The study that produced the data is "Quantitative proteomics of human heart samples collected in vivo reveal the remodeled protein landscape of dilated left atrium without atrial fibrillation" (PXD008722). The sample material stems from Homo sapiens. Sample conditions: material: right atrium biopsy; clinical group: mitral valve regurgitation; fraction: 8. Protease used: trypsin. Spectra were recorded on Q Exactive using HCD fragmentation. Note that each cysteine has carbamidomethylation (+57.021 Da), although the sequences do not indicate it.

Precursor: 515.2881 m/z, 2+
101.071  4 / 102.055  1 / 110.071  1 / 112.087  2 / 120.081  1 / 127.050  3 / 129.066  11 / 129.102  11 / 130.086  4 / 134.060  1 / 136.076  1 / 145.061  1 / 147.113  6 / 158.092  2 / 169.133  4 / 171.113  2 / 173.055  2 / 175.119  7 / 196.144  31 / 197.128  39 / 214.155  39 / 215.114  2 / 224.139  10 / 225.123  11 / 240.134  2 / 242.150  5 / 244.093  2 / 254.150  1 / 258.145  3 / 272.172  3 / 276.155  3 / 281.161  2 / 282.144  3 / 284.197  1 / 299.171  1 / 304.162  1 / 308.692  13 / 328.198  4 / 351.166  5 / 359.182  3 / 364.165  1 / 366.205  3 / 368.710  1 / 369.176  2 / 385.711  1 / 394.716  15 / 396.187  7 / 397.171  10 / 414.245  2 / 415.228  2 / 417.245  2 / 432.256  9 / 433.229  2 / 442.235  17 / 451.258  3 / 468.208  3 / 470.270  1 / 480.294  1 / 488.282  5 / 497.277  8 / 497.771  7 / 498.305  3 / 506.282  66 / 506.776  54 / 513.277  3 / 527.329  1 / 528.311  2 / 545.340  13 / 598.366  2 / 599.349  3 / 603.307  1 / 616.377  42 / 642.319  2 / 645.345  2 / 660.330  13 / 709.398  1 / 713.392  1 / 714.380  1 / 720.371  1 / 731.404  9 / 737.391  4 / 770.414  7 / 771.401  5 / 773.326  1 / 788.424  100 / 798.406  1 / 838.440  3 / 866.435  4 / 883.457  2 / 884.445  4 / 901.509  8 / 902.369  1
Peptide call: QIGDALREK
Reliability: firm
Modified residues: none | Theoretical neutral mass: 1028.5615 Da | Precursor error: +0.2 ppm | Explained intensity: 74% | Bonds covered: 8 of 8 | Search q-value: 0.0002 | Protein match: Alpha-aminoadipic semialdehyde dehydrogenase (ALDH7A1, P49419) | Protein's organism: Homo sapiens | Neutral mass: 1028.562 Da | Order not fixed by the main ion series: none
Ion assignments: y7 (788.424) | precursor-H2O^2+ (506.282) | precursor-NH3^2+ (506.776) | y5 (616.377) | a2 (214.155) | b8^2+ (442.235) | y7^2+ (394.716) | y5^2+ (308.692) | y4 (545.340) | y1-H2O (129.102) | b2-NH3 (225.123) | b4-NH3 (397.171) | b2-H2O (224.139) | y6 (731.404) | y3 (432.256) | y8 (901.509) | b4-H2O (396.187) | y7-H2O (770.414) | y1 (147.113) | b2 (242.150) | y7-NH3 (771.401) | y1-NH3 (130.086) | a1 (101.071) | b7-NH3 (737.391) | b8-NH3 (866.435) | y8^2+ (451.258) | b5-NH3 (468.208) | y2-H2O (258.145) | y6^2+ (366.205) | y5-NH3 (599.349) | b3-NH3 (282.144) | y2 (276.155) | y5-H2O (598.366) | b8-H2O^2+ (433.229) | internal-GDA (244.093) | internal-GD (173.055) | y3-H2O (414.245) | y3-NH3 (415.228) | b3-H2O (281.161) | internal-IG (171.113) | b8 (883.457) | Imm-R-NH3 (112.087) | y4-NH3 (528.311) | y6-H2O (713.392) | y4-H2O (527.329) | internal-GD-CO (145.061) | b7-H2O^2+ (368.710) | Imm-E (102.055) | y6-NH3 (714.380) | b3 (299.171) | internal-ALRE (470.270) | y7-H2O^2+ (385.711)